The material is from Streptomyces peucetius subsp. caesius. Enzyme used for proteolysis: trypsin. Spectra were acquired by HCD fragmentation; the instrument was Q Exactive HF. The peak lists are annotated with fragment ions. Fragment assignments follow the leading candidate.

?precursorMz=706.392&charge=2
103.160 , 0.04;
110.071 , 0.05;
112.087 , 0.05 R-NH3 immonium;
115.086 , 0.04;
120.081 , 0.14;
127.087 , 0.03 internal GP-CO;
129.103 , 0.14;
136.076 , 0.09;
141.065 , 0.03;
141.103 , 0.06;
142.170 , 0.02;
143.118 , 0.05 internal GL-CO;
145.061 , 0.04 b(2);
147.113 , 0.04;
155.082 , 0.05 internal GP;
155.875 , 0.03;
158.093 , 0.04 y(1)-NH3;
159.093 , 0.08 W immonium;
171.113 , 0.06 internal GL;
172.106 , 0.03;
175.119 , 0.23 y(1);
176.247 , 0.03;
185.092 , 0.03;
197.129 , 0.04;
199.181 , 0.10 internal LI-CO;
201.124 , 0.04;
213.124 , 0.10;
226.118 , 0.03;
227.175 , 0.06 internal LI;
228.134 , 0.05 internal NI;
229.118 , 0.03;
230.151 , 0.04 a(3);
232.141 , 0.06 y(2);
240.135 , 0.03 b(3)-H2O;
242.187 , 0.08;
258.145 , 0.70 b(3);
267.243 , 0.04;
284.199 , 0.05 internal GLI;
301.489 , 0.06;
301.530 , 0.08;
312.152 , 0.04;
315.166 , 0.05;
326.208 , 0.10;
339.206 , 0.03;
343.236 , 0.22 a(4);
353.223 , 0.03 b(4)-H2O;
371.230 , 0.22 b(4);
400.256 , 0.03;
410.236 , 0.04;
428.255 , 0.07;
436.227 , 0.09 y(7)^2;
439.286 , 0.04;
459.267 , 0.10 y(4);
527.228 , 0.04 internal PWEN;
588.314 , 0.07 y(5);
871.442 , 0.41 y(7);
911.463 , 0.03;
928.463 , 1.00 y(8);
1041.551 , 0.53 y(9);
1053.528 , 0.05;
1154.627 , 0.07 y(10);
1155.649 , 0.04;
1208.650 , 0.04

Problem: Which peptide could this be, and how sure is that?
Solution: SGLILGPWENIGR (near certain)

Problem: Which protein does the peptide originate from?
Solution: NAD-dependent epimerase/dehydratase family protein (OGH68_09745, A0ABY6I440), residues 150 to 162.

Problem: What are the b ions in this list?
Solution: b2, b3 and b4.